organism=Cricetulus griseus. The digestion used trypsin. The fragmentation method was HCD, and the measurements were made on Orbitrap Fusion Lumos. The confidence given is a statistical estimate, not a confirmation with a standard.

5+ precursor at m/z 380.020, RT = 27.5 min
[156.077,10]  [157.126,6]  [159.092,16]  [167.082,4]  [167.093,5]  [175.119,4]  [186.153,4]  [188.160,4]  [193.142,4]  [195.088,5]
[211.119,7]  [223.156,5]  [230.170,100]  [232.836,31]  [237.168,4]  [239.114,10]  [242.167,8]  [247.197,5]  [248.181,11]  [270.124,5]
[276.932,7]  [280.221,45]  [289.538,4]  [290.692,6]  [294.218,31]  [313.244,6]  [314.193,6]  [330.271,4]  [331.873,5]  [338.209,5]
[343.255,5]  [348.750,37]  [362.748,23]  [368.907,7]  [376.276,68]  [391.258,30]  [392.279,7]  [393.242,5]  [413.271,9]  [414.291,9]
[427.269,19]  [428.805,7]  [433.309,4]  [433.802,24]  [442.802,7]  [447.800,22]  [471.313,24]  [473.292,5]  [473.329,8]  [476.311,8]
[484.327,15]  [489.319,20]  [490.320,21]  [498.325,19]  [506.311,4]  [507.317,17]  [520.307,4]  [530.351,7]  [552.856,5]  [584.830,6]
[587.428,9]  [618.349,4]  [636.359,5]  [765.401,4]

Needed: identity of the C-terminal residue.
The residue is lysine (K).

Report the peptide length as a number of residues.
Length: 9 residues.

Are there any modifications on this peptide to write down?
Yes, list a TMT 6/10/11-plex tag on the N-terminus, a TMT 6/10/11-plex tag on K1 and a TMT 6/10/11-plex tag on K9.

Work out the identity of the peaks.
376.276 (y1), 490.320 (y2), 314.193 (y3^2+), 587.428 (b1), 294.218 (b1^2+), 362.748 (b2^2+), 242.167 (b2^3+), 427.269 (b3^2+), 520.307 (b4^2+), 584.830 (b5^2+), 473.292 (y2-17), 159.092 (immonium W), 230.170 (whole tag)

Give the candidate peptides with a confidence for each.
(+229.16)-K(+229.16)HEWETHNK(+229.16) - 99%

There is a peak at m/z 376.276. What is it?
m/z 376.276 is labelled y1, which refers to the last residue (K), charge 1+.

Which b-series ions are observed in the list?
b1, b2, b3, b4 and b5.

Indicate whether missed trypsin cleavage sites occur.
1 missed, following K1.

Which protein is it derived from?
Spectrin beta chain (Sptbn1, A0A8C2QCP7), residues 2206 to 2214 (other genes whose proteins hold it: 2).